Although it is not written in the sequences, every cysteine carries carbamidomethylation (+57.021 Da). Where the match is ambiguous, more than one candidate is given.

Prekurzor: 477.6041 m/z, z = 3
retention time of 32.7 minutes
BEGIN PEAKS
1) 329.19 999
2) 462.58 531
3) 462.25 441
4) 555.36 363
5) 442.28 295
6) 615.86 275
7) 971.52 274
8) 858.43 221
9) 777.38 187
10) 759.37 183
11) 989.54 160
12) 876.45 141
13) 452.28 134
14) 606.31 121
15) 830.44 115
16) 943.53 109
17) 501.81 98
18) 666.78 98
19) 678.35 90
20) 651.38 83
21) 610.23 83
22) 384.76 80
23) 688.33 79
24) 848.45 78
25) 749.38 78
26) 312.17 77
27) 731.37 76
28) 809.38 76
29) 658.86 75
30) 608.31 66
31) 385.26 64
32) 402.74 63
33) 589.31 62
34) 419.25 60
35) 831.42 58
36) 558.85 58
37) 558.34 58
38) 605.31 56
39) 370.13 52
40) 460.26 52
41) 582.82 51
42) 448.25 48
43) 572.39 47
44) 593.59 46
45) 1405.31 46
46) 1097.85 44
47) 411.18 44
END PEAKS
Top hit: unassigned
Observed mass: 1429.790 Da

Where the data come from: The sample was prepared from Myxococcus xanthus DK 1622. Conditions of this sample: strain: DK1622 background; material: cells. Proteins were digested with trypsin. MS/MS on Orbitrap Exploris 480, fragmentation by HCD.